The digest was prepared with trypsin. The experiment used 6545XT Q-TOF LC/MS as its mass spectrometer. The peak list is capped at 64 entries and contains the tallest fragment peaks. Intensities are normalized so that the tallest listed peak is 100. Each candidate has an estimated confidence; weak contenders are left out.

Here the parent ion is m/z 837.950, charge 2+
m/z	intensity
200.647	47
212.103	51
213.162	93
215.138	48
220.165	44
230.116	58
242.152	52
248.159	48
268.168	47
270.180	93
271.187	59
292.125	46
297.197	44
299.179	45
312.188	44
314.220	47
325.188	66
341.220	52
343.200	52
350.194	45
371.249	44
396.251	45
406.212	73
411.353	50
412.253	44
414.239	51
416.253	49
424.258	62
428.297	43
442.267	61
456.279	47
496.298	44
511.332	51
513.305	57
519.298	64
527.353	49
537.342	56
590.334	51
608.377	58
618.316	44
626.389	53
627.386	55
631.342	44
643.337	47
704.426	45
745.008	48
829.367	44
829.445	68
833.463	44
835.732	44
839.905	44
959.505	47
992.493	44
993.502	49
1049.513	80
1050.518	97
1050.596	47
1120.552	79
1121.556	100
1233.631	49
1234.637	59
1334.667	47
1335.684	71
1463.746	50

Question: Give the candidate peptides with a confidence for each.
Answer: VLGATLAGC[Carbamidomethyl]ELALGMAK
Confidence: 0.99
Alternative assignments: n/a

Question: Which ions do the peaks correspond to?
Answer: y4 (406.212); y5 (519.298); y6 (590.334); y9 (992.493); y10 (1049.513); y11 (1120.552); y12 (1233.631); y13 (1334.667); b2 (213.162); b3 (270.180); b4 (341.220); b5 (442.267); b7 (626.389); b5-H2O (424.258); b6-H2O (537.342); b7-H2O (608.377); p-NH3(2+) (829.445); internal GAT-H2O (212.103); internal GAT (230.116); internal LGA (242.152); internal LGAT (343.200); y9+i (993.502); y10+i (1050.518); y11+i (1121.556); y12+i (1234.637)

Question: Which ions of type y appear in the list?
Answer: y4, y5, y6, y9, y10, y11, y12 and y13.

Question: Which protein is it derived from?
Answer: Perilipin-1 (Plin1, Q8CGN5), residues 142 to 158.

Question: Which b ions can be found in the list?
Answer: b2, b3, b4, b5 and b7.

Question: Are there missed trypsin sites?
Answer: The peptide contains none.